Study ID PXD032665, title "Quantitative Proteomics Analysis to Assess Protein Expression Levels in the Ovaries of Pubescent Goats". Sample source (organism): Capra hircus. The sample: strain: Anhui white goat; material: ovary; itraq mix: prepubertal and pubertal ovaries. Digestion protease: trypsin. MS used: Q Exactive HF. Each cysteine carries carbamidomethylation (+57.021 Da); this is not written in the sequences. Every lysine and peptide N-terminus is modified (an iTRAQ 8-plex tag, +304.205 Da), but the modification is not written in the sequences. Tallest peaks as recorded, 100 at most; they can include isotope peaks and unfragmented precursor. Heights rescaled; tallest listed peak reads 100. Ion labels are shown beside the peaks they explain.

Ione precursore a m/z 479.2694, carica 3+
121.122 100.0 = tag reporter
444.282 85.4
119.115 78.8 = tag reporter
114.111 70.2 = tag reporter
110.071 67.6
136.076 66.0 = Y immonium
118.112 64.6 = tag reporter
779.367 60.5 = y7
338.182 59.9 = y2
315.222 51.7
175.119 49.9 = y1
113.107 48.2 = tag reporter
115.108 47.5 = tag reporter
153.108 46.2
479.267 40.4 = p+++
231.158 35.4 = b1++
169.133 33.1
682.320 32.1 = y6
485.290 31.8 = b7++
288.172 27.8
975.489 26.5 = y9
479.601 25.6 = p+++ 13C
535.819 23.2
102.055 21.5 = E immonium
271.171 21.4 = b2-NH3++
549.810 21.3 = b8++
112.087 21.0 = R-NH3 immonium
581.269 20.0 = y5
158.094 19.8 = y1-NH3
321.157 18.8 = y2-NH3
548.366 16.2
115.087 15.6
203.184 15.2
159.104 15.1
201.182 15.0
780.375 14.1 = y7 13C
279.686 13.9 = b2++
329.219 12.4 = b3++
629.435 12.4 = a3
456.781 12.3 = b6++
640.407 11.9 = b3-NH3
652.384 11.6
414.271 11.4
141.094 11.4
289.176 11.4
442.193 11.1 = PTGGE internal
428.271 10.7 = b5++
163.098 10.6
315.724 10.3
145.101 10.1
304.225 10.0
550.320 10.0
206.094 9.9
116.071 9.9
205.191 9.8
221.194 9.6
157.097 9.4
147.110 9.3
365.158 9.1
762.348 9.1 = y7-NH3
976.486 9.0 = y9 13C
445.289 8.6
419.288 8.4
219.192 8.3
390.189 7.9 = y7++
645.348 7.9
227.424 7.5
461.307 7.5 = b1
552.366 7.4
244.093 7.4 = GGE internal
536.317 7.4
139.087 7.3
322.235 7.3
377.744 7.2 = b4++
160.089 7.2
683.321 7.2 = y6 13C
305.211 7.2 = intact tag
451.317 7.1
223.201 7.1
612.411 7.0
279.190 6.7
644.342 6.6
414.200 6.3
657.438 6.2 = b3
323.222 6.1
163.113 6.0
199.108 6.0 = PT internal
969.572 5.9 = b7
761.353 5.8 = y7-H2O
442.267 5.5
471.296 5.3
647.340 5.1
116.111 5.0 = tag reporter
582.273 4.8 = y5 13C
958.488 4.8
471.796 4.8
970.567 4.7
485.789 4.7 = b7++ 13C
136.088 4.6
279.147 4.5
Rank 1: RPVPTGGEYR [99%]
PTMs: only the fixed ones | Chemical formula: C56[13C]7H102N19[15N]O18 | Monoisotopic mass: 1434.7886 Da | Mass error: -1.6 ppm | Bond coverage: 9 of 9 | Residues whose order the peaks leave open: none